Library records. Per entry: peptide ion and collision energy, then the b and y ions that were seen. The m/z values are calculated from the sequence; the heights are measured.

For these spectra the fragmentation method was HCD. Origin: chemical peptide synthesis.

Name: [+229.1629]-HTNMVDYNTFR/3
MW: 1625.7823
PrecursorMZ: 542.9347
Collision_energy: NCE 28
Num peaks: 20
175.1190 4 y1
234.6420 2 b2^2
291.6635 100 b3^2
322.1874 2 y2
350.6743 2 y5^2
357.1837 48 b4^2
367.2291 9 b1
406.7180 6 b5^2
423.2350 7 y3
464.2314 20 b6^2
468.2768 4 b2
537.2780 21 y4
582.3197 20 b3
700.3413 25 y5
713.3602 22 b4
812.4286 2 b5
815.3682 73 y6
914.4366 18 y7
927.4556 4 b6
1045.4772 5 y8

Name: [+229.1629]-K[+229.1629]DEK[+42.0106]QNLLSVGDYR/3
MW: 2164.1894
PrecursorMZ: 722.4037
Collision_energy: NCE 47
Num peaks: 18
175.1190 31 y1
294.2177 2 b1^2
338.1823 100 y2
351.7312 31 b2^2
416.2525 10 b3^2
501.3052 10 b4^2
510.2307 1 y4
565.3345 10 b5^2
587.4281 2 b1
609.2991 1 y5
622.3560 15 b6^2
678.8980 1 b7^2
696.3311 4 y6
702.4550 5 b2
809.4152 3 y7
831.4976 2 b3
922.4993 1 y8
1001.6031 1 b4

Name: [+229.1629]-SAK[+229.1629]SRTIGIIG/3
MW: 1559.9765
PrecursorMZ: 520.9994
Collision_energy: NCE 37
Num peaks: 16
189.1234 47 y2
317.2022 7 b1
373.2523 8 b3^2
388.2393 2 b2
416.7683 5 b4^2
472.3130 3 y5
494.8188 7 b5^2
545.3427 3 b6^2
587.3795 7 y9^2
601.8847 7 b7^2
622.8980 24 y10^2
630.3954 100 b8^2
686.9374 76 b9^2
729.4617 2 y7
816.4938 3 y8
1259.7836 2 b8

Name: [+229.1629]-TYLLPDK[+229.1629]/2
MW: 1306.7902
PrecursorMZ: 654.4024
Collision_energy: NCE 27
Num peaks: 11
331.2179 32 b1
376.2757 100 y1
491.3027 3 y2
494.2812 22 b2
588.3555 100 y3
607.3653 42 b3
701.4395 21 y4
720.4493 52 b4
814.5236 8 y5
932.5291 20 b6
977.5869 9 y6

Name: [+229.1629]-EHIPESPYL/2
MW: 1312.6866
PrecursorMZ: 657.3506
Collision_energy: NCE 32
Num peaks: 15
295.1652 15 y2
353.7079 3 b4^2
359.2128 5 b1
392.2180 39 y3
418.2292 7 b5^2
461.7452 20 b6^2
479.2500 12 y4
496.2717 43 b2
510.2716 17 b7^2
591.8033 6 b8^2
609.3558 100 b3
705.3454 12 y6
818.4294 1 y7
835.4511 16 b5
922.4832 24 b6

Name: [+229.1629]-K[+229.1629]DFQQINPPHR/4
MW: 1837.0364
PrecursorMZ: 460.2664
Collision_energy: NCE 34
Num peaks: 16
175.1190 11 y1
205.1190 2 y3^2
253.6453 15 y4^2
294.2177 1 b1^2
312.1779 3 y2
351.7312 29 b2^2
409.2306 25 y3
425.2654 42 b3^2
489.2946 84 b4^2
506.2834 63 y4
553.3240 100 b5^2
609.8660 13 b6^2
620.3263 26 y5
666.8875 9 b7^2
733.4104 2 y6
977.5820 1 b4

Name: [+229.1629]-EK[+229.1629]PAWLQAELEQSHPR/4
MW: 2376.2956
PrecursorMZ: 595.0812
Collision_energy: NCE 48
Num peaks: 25
175.1190 19 y1
205.1190 2 y3^2
272.1717 42 y2
356.1807 2 y9^3
358.7390 25 b2^2
359.2128 8 b1
407.2654 8 b3^2
409.2306 9 y3
442.7839 100 b4^2
496.2627 17 y4
535.8236 92 b5^2
592.3656 34 b6^2
624.3212 14 y5
656.3949 23 b7^2
691.9135 5 b8^2
716.4707 6 b2
753.3638 11 y6
756.4348 2 b9^2
813.5234 1 b3
866.4479 7 y7
884.5605 6 b4
995.4905 3 y8
1066.5276 3 y9
1070.6399 2 b5
1183.7240 2 b6

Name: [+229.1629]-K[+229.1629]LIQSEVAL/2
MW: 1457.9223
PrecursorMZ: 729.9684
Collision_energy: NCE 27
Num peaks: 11
203.1390 3 y2
302.2074 1 y3
471.3311 6 b4^2
514.8470 3 b5^2
579.3683 46 b6^2
587.4281 2 b1
628.9026 100 b7^2
664.4211 90 b8^2
813.5963 2 b3
941.6548 1 b4
1157.7294 2 b6

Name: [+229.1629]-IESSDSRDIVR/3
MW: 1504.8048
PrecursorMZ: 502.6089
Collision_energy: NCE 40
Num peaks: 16
175.1190 40 y1
274.1874 8 y2
329.7034 2 y5^2
343.2543 16 b1
373.2194 100 y6^2
387.2714 22 y3
472.2969 13 b2
502.2984 22 y4
517.7649 3 y9^2
559.3289 8 b3
560.2776 17 b8^2
582.2862 3 y10^2
616.8196 4 b9^2
646.3609 6 b4
666.3538 4 b10^2
761.3879 34 b5

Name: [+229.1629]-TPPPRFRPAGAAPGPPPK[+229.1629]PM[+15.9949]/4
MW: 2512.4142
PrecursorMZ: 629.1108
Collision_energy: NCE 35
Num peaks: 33
166.0532 3 y1
263.1060 22 y2
331.2179 11 b1
359.2120 2 y4^2
389.7423 1 b5^2
407.7383 14 y5^2
436.2576 1 b10^3
456.2647 22 y6^2
459.9366 4 b11^3
483.6156 20 b12^3
484.7755 2 y7^2
515.9666 12 b13^3
533.3018 6 y8^2
534.9737 54 b14^3
541.3270 1 b7^2
567.3246 37 b15^3
599.6755 9 b16^3
620.3639 4 y3
625.3720 3 b9^2
653.8827 2 b10^2
689.4012 7 b11^2
717.4167 25 y4
724.9198 36 b12^2
728.4085 2 y19^3
751.1124 26 b18^3
773.4462 3 b13^2
801.9570 100 b14^2
814.4694 30 y5
850.4833 2 b15^2
911.5222 3 y6
947.5361 1 b17^2
968.5436 4 y7
1065.5964 2 y8

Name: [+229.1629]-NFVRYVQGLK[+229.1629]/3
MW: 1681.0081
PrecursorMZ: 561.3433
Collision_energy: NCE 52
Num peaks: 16
344.2131 100 b1
373.7292 17 b4^2
376.2757 54 y1
455.2608 3 b5^2
489.3598 9 y2
491.2816 97 b2
504.7950 1 b6^2
546.3813 24 y3
568.8243 3 b7^2
590.3500 31 b3
597.3351 2 b8^2
674.4398 6 y4
746.4510 2 b4
773.5082 3 y5
936.5716 2 y6
1008.5828 1 b6

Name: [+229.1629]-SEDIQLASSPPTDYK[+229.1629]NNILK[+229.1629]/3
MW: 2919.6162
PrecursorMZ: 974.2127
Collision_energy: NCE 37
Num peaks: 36
317.2022 10 b1
376.2757 37 y1
446.2448 14 b2
489.3598 22 y2
561.2718 100 b3
594.3975 6 y6^2
602.4438 8 y3
674.3558 34 b4
675.9291 58 y7^2
716.4868 9 y4
733.4426 5 y8^2
783.9664 2 y9^2
802.4144 64 b5
830.5297 13 y5
832.4928 9 y10^2
881.0192 52 y11^2
915.4985 29 b6
924.5352 10 y12^2
968.0512 7 y13^2
986.5356 24 b7
1003.5698 8 y14^2
1046.0542 2 b15^2
1060.1118 4 y15^2
1073.5676 12 b8
1103.0756 2 b16^2
1124.1411 3 y16^2
1160.0970 4 b17^2
1160.5996 15 b9
1180.6831 2 y17^2
1187.7876 3 y6
1216.6392 2 b18^2
1273.1812 2 b19^2
1350.8510 3 y7
1570.7798 2 b13
1663.9783 2 y10
1761.0311 2 y11